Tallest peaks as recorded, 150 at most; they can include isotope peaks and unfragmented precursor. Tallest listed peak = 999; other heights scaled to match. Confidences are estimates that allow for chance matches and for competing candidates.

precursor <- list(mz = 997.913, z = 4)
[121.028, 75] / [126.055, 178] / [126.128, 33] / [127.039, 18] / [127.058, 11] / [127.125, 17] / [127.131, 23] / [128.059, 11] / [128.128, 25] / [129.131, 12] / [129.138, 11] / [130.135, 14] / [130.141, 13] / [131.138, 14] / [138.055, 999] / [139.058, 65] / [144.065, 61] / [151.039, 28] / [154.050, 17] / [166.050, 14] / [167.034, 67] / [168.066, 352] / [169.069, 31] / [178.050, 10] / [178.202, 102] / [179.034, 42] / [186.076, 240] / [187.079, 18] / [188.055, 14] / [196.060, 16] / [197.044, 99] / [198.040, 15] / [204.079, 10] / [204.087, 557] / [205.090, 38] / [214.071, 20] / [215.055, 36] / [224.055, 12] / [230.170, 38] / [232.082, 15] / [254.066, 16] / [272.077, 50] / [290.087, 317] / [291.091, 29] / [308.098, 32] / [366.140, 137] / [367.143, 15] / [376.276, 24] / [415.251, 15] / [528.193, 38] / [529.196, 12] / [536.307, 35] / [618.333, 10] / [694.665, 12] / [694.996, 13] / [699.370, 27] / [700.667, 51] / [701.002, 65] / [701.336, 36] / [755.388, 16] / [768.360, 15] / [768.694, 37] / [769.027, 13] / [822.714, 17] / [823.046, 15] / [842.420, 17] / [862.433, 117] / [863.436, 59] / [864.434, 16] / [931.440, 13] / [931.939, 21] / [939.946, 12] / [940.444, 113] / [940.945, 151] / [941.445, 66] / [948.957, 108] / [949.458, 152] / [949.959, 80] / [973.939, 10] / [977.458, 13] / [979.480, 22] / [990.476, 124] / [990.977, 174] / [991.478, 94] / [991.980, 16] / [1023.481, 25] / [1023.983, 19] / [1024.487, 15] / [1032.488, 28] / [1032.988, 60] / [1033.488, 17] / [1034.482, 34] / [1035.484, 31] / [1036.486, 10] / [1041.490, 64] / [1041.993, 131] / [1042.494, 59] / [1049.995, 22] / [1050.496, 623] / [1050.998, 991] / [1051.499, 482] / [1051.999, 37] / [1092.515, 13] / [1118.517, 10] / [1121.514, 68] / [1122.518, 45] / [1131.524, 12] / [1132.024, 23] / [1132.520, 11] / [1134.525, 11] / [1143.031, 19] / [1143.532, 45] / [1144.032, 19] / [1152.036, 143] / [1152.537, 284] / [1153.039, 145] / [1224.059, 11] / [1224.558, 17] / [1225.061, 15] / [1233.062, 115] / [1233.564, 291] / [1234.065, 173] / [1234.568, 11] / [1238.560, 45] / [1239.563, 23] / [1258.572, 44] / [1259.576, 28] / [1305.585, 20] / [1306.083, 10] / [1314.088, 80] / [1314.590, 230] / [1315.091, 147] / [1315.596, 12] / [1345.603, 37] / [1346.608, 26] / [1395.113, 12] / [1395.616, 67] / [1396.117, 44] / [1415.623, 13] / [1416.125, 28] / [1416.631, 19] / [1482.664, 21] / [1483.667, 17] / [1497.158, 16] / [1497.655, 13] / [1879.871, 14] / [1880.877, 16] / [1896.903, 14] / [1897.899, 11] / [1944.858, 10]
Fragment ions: 126.128 (tag reporter), 127.125 (tag reporter), 127.131 (tag reporter), 128.128 (tag reporter), 129.131 (tag reporter), 129.138 (tag reporter), 130.135 (tag reporter), 130.141 (tag reporter), 131.138 (tag reporter), 138.055 (ox HexNAc fragment), 139.058 (ox HexNAc fragment M+1), 144.065 (ox HexNAc fragment), 168.066 (ox HexNAc-2H2O), 169.069 (ox HexNAc-2H2O M+1), 186.076 (ox HexNAc-H2O), 187.079 (ox HexNAc-H2O M+1), 204.087 (ox HexNAc), 205.090 (ox HexNAc M+1), 230.170 (whole tag), 290.087 (ox NeuGc-H2O), 291.091 (ox NeuGc-H2O M+1), 308.098 (ox NeuGc), 366.140 (ox HexHexNAc), 367.143 (ox HexHexNAc M+1), 376.276 (y1), 415.251 (b2), 528.193 (ox Hex2HexNAc), 529.196 (ox Hex2HexNAc M+1), 536.307 (y2), 699.370 (y3), 700.667 (Y1(3+)), 701.002 (Y1(3+) M+1), 701.336 (Y1(3+) M+2), 768.360 (Y2(3+)), 768.694 (Y2(3+) M+1), 769.027 (Y2(3+) M+2), 862.433 (y4), 863.436 (y4 M+1), 864.434 (y4 M+2), 948.957 (Y0(2+)), 949.458 (Y0(2+) M+1), 949.959 (Y0(2+) M+2), 977.458 (y5), 1034.482 (y6), 1035.484 (y6 M+1), 1036.486 (y6 M+2), 1050.496 (Y1(2+)), 1050.998 (Y1(2+) M+1), 1051.499 (Y1(2+) M+2), 1051.999 (Y1(2+) M+3), 1121.514 (y7), 1122.518 (y7 M+1), 1152.036 (Y2(2+)), 1152.537 (Y2(2+) M+1), 1153.039 (Y2(2+) M+2), 1233.062 (Y3(2+)), 1233.564 (Y3(2+) M+1), 1234.065 (Y3(2+) M+2), 1234.568 (Y3(2+) M+3), 1258.572 (y8), 1259.576 (y8 M+1), 1314.088 (Y4(2+)), 1314.590 (Y4(2+) M+1), 1315.091 (Y4(2+) M+2), 1315.596 (Y4(2+) M+3), 1345.603 (y9), 1346.608 (y9 M+1), 1395.113 (Y5(2+)), 1482.664 (y10), 1483.667 (y10 M+1), 1896.903 (Y0), 1897.899 (Y0 M+1)
Peptide: (tmt)-AN(HexNAc4Hex6NeuGc1)HSHSGDYYC(cam)K(tmt)
Conf.: 90%
Other possibilities: nothing close
Modified residues: a TMT 6/10/11-plex tag on the N-terminus, an N-glycan of composition HexNAc4Hex6NeuGc1 on N2, carbamidomethylation on C11 and a TMT 6/10/11-plex tag on K12
Formula: C155[13C]8H252N26[15N]2O84S
Theoretical neutral mass: 3987.6238 Da

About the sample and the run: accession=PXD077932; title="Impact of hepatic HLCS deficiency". Biological source: Mus musculus. Conditions of this sample: run type: fraction series; material: liver; genotype: Hlcs floxed; time: 24 h fasted; tmt mix: eGFP-injected control and iCre-injected Hlcs liver knockout; fraction: 19. Enzyme used for proteolysis: trypsin. Spectra were acquired by HCD fragmentation; the instrument was Orbitrap Fusion Lumos.